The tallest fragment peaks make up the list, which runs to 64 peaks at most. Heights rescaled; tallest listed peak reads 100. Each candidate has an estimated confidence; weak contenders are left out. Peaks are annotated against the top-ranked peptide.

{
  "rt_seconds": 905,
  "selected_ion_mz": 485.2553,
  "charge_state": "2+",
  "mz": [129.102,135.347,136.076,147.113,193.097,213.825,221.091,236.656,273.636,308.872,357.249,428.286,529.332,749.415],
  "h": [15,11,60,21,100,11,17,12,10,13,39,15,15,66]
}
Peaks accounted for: 193.097 (a2) | 749.415 (y7) | 136.076 (imm(Y)) | 357.249 (y3) | 147.113 (y1) | 221.091 (b2) | 529.332 (y5) | 129.102 (y1-H2O) | 428.286 (y4)
First choice: GYGYTAPLK, 99%
Share of listed intensity explained: 86%
Bond coverage: 5 of 8
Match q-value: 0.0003
From protein: Glutathione biosynthesis bifunctional protein GshAB (gshAB, A0A4P9CAV5)
Organism: Eubacterium maltosivorans

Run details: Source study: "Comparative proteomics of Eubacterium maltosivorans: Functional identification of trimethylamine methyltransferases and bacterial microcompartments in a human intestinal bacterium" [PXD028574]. The sample was sourced from Eubacterium maltosivorans. Sample details: material: cells; medium: basal medium with 2.5 g/L peptone and 2.5 g/L yeast extract; treatment: carnitine; dose: 20 mM; time: late exponential phase. Peptides were produced with trypsin as the protease. The instrument in this experiment was Orbitrap Exploris 480; ions were fragmented by HCD.